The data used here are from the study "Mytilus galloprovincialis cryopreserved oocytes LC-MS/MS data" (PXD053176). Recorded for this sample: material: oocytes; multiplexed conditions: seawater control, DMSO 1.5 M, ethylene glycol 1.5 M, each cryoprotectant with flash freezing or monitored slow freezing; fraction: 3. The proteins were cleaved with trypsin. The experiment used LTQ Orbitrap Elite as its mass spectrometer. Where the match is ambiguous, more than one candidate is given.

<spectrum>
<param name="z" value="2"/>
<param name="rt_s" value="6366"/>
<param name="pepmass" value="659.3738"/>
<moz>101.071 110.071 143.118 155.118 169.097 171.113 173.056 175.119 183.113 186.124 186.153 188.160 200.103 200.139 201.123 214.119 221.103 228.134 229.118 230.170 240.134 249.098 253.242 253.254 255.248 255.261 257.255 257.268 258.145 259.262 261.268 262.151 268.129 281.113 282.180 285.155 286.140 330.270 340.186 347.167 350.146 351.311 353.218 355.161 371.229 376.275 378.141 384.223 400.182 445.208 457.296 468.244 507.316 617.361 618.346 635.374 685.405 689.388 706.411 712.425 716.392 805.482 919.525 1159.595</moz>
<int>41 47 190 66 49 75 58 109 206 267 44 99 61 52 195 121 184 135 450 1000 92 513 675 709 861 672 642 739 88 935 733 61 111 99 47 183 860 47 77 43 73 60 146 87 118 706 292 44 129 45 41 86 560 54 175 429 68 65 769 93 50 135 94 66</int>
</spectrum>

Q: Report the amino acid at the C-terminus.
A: K, lysine.

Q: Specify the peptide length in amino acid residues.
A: Residues: 10.

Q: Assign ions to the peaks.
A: 230.170 whole tag | 286.140 b3 | 706.411 y4 | 376.275 y1 | 507.316 y2 | 229.118 b2 | 635.374 y3 | 201.123 a2 | 285.155 internal-GLN | 618.346 y3-NH3 | 805.482 y5 | 400.182 internal-DGLN | 268.129 b3-H2O | 919.525 y6 | 258.145 a3 | 689.388 y4-NH3 | 617.361 y3-H2O | 384.223 internal-GLNV | 101.071 immonium Q

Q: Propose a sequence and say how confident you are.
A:
1. LDGLNVAQMK[+229.1629] [0.99]

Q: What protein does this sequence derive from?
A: Heat shock protein 90kDa beta (MGAL_10B072105, A0A8B6BR27), residues 62 to 71 (other genes whose proteins hold it: 1).